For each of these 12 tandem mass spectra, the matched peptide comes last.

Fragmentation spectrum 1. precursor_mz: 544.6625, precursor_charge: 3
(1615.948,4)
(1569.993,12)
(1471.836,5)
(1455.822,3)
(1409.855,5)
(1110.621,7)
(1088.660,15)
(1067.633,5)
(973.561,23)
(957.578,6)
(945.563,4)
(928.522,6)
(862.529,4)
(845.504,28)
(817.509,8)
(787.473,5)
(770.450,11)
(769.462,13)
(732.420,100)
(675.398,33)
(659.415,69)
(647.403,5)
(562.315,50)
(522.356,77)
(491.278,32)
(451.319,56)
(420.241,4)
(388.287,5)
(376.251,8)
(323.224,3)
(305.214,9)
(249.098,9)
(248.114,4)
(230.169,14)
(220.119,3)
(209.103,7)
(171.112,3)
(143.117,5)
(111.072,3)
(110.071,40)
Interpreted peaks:
* 451.319 = y1 +K[TMTpro]
* 522.356 = y2 +A
* 659.415 = y3 +H
* 787.473 = y4 +Q
* 957.578 = y6 +GI
* 376.251 = b1 +[TMTpro]-A
* 491.278 = b2 +D
* 562.315 = b3 +A
* 675.398 = b4 +I
* 732.420 = b5 +G
* 845.504 = b6 +I
* 973.561 = b7 +Q
* 1110.621 = b8 +H
* 769.462 = y4-H2O
* 770.450 = y4-NH3
* 647.403 = a4
* 817.509 = a6
* 945.563 = a7
* 143.117 = int. IG-CO
* 171.112 = int. IG
* 209.103 = int. HA
* 110.071 = imm(H)
* 305.214 = whole tag
Interpretation: [TMTpro]-ADAIGIQHAK[TMTpro] - 99%
Calculated mass: 1630.9652 Da | Matched intensity: 85% | Observed mass: 1630.966 Da | Stretches of unproven order: none

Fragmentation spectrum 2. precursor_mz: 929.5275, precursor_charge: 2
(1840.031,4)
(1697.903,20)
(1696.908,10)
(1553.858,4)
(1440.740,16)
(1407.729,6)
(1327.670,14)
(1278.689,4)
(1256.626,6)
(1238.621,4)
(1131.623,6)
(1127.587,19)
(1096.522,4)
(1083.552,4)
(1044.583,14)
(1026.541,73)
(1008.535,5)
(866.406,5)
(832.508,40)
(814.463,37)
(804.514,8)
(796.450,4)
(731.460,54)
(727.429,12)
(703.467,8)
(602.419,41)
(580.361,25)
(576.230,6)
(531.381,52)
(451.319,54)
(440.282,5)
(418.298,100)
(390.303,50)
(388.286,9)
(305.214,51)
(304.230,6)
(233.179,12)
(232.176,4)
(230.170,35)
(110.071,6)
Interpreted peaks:
* 451.319 = y1 +K[TMTpro]
* 580.361 = y2 +E
* 727.429 = y3 +F
* 814.463 = y4 +S
* 1026.541 = y6 +PD
* 1127.587 = y7 +T
* 1256.626 = y8 +E
* 1327.670 = y9 +A
* 1440.740 = y10 +L
* 418.298 = b1 +[TMTpro]-I
* 531.381 = b2 +L
* 602.419 = b3 +A
* 731.460 = b4 +E
* 832.508 = b5 +T
* 1044.583 = b7 +PD
* 1131.623 = b8 +S
* 1278.689 = b9 +F
* 1407.729 = b10 +E
* 796.450 = y4-H2O
* 1008.535 = y6-H2O
* 1238.621 = y8-H2O
* 390.303 = a1
* 703.467 = a4
* 804.514 = a5
* 576.230 = int. PDSFE
* 305.214 = whole tag
Interpretation: [TMTpro]-ILAETPDSFEK[TMTpro] - 99%
Calculated mass: 1857.0381 Da | Matched intensity: 85% | Observed mass: 1857.040 Da | Stretches of unproven order: P6-D7

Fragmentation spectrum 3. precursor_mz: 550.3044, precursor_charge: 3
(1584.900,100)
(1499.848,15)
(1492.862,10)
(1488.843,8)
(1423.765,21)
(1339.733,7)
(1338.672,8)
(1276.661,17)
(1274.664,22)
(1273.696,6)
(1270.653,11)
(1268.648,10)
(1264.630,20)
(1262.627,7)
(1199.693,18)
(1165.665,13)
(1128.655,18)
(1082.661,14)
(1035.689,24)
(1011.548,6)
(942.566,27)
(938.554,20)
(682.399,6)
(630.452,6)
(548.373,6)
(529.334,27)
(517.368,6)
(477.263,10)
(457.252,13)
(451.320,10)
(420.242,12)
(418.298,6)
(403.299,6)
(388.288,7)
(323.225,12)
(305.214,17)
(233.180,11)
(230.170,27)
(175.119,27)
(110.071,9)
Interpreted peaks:
* 175.119 = y1 +R
* 420.242 = b1 +[TMTpro]-D
* 1128.655 = b4 +K[TMTpro]FE
* 1199.693 = b5 +A
* 457.252 = y4-CH4SO
* 1165.665 = y7-CH4SO
* 305.214 = whole tag
Interpretation: [TMTpro]-DK[TMTpro]FEAM[Oxidation]QR - 90%
Calculated mass: 1647.8900 Da | Matched intensity: 19% | Observed mass: 1647.891 Da | Stretches of unproven order: K2-E4, M6-Q7

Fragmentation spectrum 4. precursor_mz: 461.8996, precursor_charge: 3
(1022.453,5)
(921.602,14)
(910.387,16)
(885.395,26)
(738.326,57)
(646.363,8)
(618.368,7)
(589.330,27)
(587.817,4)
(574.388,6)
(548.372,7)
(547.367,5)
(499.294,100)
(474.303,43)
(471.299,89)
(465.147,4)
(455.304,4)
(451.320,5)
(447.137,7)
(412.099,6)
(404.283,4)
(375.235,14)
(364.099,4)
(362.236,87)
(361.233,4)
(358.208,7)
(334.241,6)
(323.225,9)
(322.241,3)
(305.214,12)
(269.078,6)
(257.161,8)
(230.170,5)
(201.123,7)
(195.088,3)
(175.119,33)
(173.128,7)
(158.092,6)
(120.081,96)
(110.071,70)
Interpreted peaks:
* 175.119 = y1 +R
* 375.235 = y3 +TV
* 474.303 = y4 +V
* 589.330 = y5 +D
* 738.326 = y6 +C[+45.9877]
* 885.395 = y7 +F
* 1022.453 = y8 +H
* 362.236 = b1 +[+304.2071]-G
* 499.294 = b2 +H
* 646.363 = b3 +F
* 910.387 = b5 +C[+45.9877]D
* 158.092 = y1-NH3
* 257.161 = y2-NH3
* 358.208 = y3-NH3
* 334.241 = a1
* 471.299 = a2
* 618.368 = a3
* 173.128 = int. VT-CO
* 201.123 = int. VT
* 364.099 = int. C[+45.9877]DV
* 412.099 = int. FC[+45.9877]D
* 465.147 = int. C[+45.9877]DVT
* 110.071 = imm(H)
* 120.081 = imm(F)
* 305.214 = whole tag
Interpretation: [+304.2071]-GHFC[+45.9877]DVTVR - 90%
Observed mass: 1382.677 Da

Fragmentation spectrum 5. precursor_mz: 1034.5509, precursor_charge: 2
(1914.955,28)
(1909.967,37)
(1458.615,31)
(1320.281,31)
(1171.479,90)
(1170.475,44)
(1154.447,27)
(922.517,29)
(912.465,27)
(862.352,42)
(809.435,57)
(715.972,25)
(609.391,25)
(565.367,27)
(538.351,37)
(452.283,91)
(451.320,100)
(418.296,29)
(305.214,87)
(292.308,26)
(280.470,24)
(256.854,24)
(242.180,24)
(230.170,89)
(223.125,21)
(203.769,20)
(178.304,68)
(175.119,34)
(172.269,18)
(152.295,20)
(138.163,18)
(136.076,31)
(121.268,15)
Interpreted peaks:
* 451.320 = y1 +K[TMTpro]
* 538.351 = y2 +S
* 609.391 = y3 +A
* 452.283 = b1 +[TMTpro]-F
* 565.367 = b2 +I
* 809.435 = b4 +ED
* 922.517 = b5 +L
* 136.076 = imm(Y)
* 305.214 = whole tag
Interpretation: [TMTpro]-FIEDLNMYEASK[TMTpro] - 99%
Calculated mass: 2067.0844 Da | Matched intensity: 37% | Observed mass: 2067.087 Da | Stretches of unproven order: E3-D4, N6-E9

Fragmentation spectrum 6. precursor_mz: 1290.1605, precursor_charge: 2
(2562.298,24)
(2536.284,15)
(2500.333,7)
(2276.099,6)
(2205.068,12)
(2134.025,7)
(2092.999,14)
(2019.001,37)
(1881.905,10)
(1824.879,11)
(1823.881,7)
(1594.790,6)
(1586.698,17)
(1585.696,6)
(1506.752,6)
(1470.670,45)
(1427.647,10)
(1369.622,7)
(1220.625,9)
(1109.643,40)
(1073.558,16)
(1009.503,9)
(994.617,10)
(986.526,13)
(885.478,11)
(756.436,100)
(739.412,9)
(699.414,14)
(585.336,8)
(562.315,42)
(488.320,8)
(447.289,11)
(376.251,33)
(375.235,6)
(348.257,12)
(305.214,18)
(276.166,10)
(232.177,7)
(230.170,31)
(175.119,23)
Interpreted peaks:
* 175.119 = y1 +R
* 276.166 = y2 +T
* 375.235 = y3 +V
* 488.320 = y4 +L
* 699.414 = y6 +PN
* 756.436 = y7 +G
* 885.478 = y8 +E
* 986.526 = y9 +T
* 1073.558 = y10 +S
* 1220.625 = y11 +F
* 1369.622 = y12 +C[+45.9877]
* 1470.670 = y13 +T
* 1585.696 = y14 +D
* 1009.503 = y15^2 +K[+304.2071]
* 376.251 = b1 +[+304.2071]-A
* 447.289 = b2 +A
* 562.315 = b3 +D
* 994.617 = b4 +K[+304.2071]
* 1109.643 = b5 +D
* 1506.752 = b8 +TC[+45.9877]F
* 1823.881 = b11 +STE
* 2205.068 = b15
* 585.336 = y5-NH3
* 739.412 = y7-NH3
* 348.257 = a1
* 305.214 = whole tag
* 1824.879 = b11 13C
Interpretation: [+304.2071]-AADK[+304.2071]DTC[+45.9877]FSTEGPNLVTR - 90%
Observed mass: 2578.306 Da

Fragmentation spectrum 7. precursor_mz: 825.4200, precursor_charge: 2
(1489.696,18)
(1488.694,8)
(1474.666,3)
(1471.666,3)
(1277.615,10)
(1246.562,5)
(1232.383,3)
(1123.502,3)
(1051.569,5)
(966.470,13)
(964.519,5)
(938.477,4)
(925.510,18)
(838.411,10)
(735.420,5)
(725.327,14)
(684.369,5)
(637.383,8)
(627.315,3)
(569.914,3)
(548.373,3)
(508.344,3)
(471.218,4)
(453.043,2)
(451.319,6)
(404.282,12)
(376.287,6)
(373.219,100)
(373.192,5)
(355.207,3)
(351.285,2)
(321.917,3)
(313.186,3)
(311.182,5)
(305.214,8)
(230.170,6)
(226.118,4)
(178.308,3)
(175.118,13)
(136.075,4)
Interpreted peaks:
* 175.118 = y1 +R
* 373.219 = y3 +PT
* 684.369 = y6 +PVD
* 925.510 = y8 +LQ
* 1246.562 = y11 +GC[+45.9877]D
* 404.282 = b1 +[+304.2071]-V
* 725.327 = b4 +GC[+45.9877]D
* 838.411 = b5 +L
* 966.470 = b6 +Q
* 1277.615 = b9 +PVD
* 355.207 = y3-H2O
* 471.218 = y4-NH3
* 376.287 = a1
* 938.477 = a6
* 226.118 = int. QP
* 305.214 = whole tag
Interpretation: [+304.2071]-VGC[+45.9877]DLQPVDPTR - 90%
Observed mass: 1648.825 Da

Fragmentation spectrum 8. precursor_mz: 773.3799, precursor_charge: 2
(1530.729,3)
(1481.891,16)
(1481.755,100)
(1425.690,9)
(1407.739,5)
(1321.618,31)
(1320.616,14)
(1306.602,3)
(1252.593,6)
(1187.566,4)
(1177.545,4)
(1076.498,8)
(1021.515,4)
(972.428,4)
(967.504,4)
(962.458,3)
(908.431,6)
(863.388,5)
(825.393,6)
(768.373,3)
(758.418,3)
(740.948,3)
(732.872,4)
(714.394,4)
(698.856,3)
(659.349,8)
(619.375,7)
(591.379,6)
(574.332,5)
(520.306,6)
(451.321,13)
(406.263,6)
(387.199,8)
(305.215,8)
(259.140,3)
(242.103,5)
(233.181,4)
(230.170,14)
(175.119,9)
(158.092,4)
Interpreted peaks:
* 175.119 = y1 +R
* 574.332 = y5
* 406.263 = b1 +[+304.2071]-T
* 520.306 = b2 +N
* 619.375 = b3 +V
* 768.373 = b4 +C[+45.9877]
* 825.393 = b5 +G
* 972.428 = b6 +M[+15.9949]
* 158.092 = y1-NH3
* 259.140 = y2-NH3
* 714.394 = y7-CH4SO
* 863.388 = y8-CH4SO
* 962.458 = y9-CH4SO
* 1076.498 = y10-CH4SO
* 908.431 = b6-CH4SO
* 1021.515 = b7-CH4SO
* 1252.593 = b9-H2O
* 591.379 = a3
* 305.215 = whole tag
Interpretation: [+304.2071]-TNVC[+45.9877]GM[+15.9949]IQGTR - 90%
Observed mass: 1544.745 Da

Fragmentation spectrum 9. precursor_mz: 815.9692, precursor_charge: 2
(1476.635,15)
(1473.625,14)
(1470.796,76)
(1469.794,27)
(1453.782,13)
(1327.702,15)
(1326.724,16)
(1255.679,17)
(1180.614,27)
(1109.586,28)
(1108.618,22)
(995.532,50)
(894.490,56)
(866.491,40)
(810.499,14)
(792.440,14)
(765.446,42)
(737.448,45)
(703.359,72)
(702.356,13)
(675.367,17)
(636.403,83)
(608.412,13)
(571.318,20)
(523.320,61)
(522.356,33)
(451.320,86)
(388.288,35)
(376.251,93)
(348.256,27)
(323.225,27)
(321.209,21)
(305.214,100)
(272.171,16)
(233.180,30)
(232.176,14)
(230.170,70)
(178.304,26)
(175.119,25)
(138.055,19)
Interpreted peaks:
* 451.320 = y1 +K[TMTpro]
* 522.356 = y2 +A
* 737.448 = y4 +TN
* 866.491 = y5 +E
* 1108.618 = y7 +LE
* 1255.679 = y8 +F
* 376.251 = b1 +[TMTpro]-A
* 523.320 = b2 +F
* 636.403 = b3 +L
* 765.446 = b4 +E
* 894.490 = b5 +E
* 995.532 = b6 +T
* 1109.586 = b7 +N
* 1180.614 = b8 +A
* 348.256 = a1
* 608.412 = a3
* 305.214 = whole tag
Interpretation: [TMTpro]-AFLEETNAK[TMTpro] - 99%
Calculated mass: 1629.9223 Da | Matched intensity: 58% | Observed mass: 1629.924 Da | Stretches of unproven order: none

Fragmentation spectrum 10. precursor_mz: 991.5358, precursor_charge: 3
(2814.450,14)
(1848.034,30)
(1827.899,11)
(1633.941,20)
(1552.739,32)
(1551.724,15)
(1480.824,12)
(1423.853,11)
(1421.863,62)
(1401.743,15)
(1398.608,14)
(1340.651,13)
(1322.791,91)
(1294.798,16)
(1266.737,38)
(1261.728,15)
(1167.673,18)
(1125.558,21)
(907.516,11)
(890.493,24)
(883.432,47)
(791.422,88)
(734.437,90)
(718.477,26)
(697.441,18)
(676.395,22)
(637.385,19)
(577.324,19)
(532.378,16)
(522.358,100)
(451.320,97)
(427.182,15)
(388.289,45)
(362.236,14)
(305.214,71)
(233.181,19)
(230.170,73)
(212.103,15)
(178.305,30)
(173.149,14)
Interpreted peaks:
* 451.320 = y1 +K[+304.2071]
* 522.358 = y2 +A
* 637.385 = y3 +D
* 734.437 = y4 +P
* 883.432 = y5 +C[+45.9877]
* 1125.558 = y7 +LE
* 1551.724 = y11
* 362.236 = b1 +[+304.2071]-G
* 577.324 = b3 +TN
* 676.395 = b4 +V
* 791.422 = b5 +D
* 890.493 = b6 +V
* 1322.791 = b7 +K[+304.2071]
* 1421.863 = b8 +V
* 1633.941 = b10 +PD
* 1848.034 = b12 +VD
* 1294.798 = a7
* 427.182 = int. PDVD
* 532.378 = int. VK[+304.2071]
* 305.214 = whole tag
Interpretation: [+304.2071]-GTNVDVK[+304.2071]VPDVDLEC[+45.9877]PDAK[+304.2071] - 90%
Observed mass: 2971.586 Da

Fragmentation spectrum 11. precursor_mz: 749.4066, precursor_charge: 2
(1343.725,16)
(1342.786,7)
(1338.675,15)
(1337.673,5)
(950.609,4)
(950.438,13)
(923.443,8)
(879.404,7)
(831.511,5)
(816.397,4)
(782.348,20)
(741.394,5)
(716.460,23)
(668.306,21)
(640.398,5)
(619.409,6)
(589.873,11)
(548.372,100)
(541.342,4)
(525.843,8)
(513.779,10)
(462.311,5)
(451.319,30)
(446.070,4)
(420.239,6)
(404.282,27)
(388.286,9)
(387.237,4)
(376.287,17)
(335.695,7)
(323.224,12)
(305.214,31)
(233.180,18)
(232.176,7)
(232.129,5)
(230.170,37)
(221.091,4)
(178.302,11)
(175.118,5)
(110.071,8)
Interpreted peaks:
* 451.319 = y1 +K[+304.2071]
* 548.372 = y2 +P
* 619.409 = y3 +A
* 716.460 = y4 +P
* 404.282 = b1 +[+304.2071]-V
* 668.306 = b3 +C[+45.9877]D
* 782.348 = b4 +N
* 879.404 = b5 +P
* 950.438 = b6 +A
* 376.287 = a1
* 305.214 = whole tag
Interpretation: [+304.2071]-VC[+45.9877]DNPAPK[+304.2071] - 90%
Observed mass: 1496.799 Da

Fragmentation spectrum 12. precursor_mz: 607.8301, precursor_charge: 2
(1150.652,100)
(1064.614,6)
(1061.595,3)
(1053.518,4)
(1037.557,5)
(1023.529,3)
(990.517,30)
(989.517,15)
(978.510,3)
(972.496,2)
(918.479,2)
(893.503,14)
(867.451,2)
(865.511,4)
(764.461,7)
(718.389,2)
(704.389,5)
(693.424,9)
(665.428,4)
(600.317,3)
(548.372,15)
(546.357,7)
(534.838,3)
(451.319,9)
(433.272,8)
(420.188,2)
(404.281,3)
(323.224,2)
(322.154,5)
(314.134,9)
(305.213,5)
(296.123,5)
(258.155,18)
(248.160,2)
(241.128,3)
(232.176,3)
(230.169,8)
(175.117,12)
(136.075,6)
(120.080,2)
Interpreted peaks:
* 175.117 = y1 +R
* 322.154 = y2 +M[Oxidation]
* 433.272 = b1 +[TMTpro]-Q
* 546.357 = b2 +L
* 693.424 = b3 +F
* 764.461 = b4 +A
* 893.503 = b5 +E
* 258.155 = y2-CH4SO
* 718.389 = y6-CH4SO
* 665.428 = a3
* 865.511 = a5
* 120.080 = imm(F)
* 305.213 = whole tag
Interpretation: [TMTpro]-QLFAEM[Oxidation]R - 99%
Calculated mass: 1213.6450 Da | Matched intensity: 28% | Observed mass: 1213.646 Da | Stretches of unproven order: none

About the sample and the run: Species of origin: Mus musculus. The sample was digested using trypsin. Tandem mass spectra were obtained on Orbitrap Fusion Lumos.